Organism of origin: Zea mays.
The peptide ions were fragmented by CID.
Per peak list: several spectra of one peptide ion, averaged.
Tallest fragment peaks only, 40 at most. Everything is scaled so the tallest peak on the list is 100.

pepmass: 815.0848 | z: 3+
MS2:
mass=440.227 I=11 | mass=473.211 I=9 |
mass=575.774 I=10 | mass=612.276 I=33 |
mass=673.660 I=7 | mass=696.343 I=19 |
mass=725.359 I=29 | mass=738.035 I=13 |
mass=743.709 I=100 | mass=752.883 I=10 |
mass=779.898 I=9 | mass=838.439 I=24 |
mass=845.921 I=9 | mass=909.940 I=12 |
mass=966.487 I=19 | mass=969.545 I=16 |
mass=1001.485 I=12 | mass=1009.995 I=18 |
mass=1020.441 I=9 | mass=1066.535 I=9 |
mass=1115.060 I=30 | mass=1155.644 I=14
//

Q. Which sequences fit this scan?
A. DVPLSIEMHDINLQLLGDHQR
Match confidence: confident

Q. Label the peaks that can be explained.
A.
743.709 y19+++
612.276 y5
1115.060 y19++
725.359 y6
838.439 y7
1009.995 y17++
909.940 y15++
1001.485 y17-NH3++
440.227 y3
779.898 y13++
1066.535 y18++